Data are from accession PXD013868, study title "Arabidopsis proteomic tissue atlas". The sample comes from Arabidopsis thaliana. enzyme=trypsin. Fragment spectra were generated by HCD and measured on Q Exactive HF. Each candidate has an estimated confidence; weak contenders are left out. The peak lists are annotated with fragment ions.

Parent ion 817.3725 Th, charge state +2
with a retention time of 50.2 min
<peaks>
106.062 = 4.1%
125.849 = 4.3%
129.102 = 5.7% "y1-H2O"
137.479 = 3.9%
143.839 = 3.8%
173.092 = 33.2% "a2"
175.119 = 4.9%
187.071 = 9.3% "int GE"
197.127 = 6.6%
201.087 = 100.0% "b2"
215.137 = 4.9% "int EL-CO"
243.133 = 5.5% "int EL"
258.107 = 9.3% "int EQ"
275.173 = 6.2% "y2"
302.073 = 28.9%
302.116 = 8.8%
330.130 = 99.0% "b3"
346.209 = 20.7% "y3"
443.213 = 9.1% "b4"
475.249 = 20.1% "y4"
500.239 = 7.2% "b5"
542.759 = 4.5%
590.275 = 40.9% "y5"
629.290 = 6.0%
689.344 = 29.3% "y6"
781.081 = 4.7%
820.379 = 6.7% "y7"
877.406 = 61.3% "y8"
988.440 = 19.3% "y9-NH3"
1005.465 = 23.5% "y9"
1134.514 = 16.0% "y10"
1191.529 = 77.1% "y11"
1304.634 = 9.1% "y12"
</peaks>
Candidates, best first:
- AEELGEQGMVDEAQK | 0.99
Elemental formula: C66H108N18O28S
Calculated mass: 1632.7301 Da
Error: +0.2 ppm
Bonds covered: 12 of 14
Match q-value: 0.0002